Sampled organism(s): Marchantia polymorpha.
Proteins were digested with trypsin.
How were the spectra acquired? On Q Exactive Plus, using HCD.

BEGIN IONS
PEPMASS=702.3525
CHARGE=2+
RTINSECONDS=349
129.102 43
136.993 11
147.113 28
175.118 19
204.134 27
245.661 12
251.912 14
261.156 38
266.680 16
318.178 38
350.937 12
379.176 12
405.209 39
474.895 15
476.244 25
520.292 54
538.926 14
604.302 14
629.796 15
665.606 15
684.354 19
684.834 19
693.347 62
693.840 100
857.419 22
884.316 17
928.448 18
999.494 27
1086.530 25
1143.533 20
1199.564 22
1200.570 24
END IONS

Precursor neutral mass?
Result 1402.690 Da; calc: (m/z − 1.00728) × 2.

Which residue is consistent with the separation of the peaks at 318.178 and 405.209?
A difference of 87.031 is observed; it matches serine (S), residue mass 87.032.

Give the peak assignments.
y1 147.11, y2 204.13, y3 261.16, y4 318.18, y5 405.21, y6 476.24, y8 604.30, b10 857.42, b11 928.45, b12 999.49, b13 1086.53, b14 1143.53, b15 1200.57, y1-H2O 129.10, precursor-H2O²⁺ 693.35, precursor-NH3²⁺ 693.84

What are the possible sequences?
RTASAANGAGAASGGGK
Conf.: 99%

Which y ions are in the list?
y1, y2, y3, y4, y5, y6 and y8.

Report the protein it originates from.
Apoptosis inhibitor 5 (Mp_6g20990, A0AAF6BUC7), residues 484 to 500 (shared; other genes: 1).

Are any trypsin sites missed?
1 altogether: after R1.

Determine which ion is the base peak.
What appears at m/z 693.840 is precursor-NH3²⁺, namely the whole peptide after loss of ammonia.